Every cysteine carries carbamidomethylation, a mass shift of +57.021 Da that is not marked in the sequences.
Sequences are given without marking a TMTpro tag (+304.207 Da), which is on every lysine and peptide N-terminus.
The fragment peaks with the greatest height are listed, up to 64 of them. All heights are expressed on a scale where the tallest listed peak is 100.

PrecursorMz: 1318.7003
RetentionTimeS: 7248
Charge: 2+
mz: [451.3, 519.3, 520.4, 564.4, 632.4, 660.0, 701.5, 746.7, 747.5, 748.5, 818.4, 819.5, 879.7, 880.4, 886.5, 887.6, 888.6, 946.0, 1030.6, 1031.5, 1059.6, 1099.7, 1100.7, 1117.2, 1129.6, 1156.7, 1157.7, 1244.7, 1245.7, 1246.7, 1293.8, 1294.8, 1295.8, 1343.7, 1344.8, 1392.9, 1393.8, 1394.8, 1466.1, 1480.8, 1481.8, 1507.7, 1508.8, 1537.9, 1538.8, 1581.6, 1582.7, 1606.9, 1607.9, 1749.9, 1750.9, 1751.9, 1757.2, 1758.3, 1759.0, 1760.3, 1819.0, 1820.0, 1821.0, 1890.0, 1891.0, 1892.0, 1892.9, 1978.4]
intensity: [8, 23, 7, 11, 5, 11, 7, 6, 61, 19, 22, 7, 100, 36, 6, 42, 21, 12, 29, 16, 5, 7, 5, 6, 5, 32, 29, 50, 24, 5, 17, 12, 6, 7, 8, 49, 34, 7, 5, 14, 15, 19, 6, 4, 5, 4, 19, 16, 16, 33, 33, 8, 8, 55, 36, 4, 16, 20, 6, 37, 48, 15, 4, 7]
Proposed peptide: VDIDAPDVDVHGPDWHLK 99%
PTMs: only the fixed ones | Chemical formula: C107[13C]14H184N26[15N]4O35 | Share of listed intensity explained: 70% | Cleavages seen: 15 of 17 | From protein: Neuroblast differentiation-associated protein AHNAK (AHNAK, Q09666) | Protein's organism: Homo sapiens | Neutral mass: 2635.386 Da | Order taken from the database: P6-D7, P13-D14
Fragment ions: 451.3 -> y1+ | 519.3 -> b2+ | 520.4 -> b2+ isotope | 564.4 -> y2+ | 632.4 -> b3+ | 701.5 -> y3+ | 747.5 -> b4+ | 748.5 -> b4+ isotope | 818.4 -> b5+ | 819.5 -> b5+ isotope | 887.6 -> y4+ | 888.6 -> y4+ isotope | 946.0 -> y14++ | 1030.6 -> b7+ | 1031.5 -> b7+ isotope | 1059.6 -> y16++ | 1099.7 -> y6+ | 1100.7 -> y6+ isotope | 1117.2 -> y17++ | 1129.6 -> b8+ | 1156.7 -> y7+ | 1157.7 -> y7+ isotope | 1244.7 -> b9+ | 1245.7 -> b9+ isotope | 1293.8 -> y8+ | 1294.8 -> y8+ isotope | 1343.7 -> b10+ | 1392.9 -> y9+ | 1393.8 -> y9+ isotope | 1480.8 -> b11+ | 1481.8 -> b11+ isotope | 1507.7 -> y10+ | 1508.8 -> y10+ isotope | 1537.9 -> b12+ | 1606.9 -> y11+ | 1607.9 -> y11+ isotope | 1749.9 -> b14+ | 1750.9 -> b14+ isotope | 1819.0 -> y13+ | 1820.0 -> y13+ isotope | 1890.0 -> y14+ | 1891.0 -> y14+ isotope

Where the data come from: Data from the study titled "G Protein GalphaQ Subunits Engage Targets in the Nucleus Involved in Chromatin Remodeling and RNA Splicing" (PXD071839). Sample origin: Homo sapiens. The proteins underwent trypsin digestion. Data were collected with CID fragmentation on Orbitrap Fusion. Fragment tolerance: 0.5 m/z.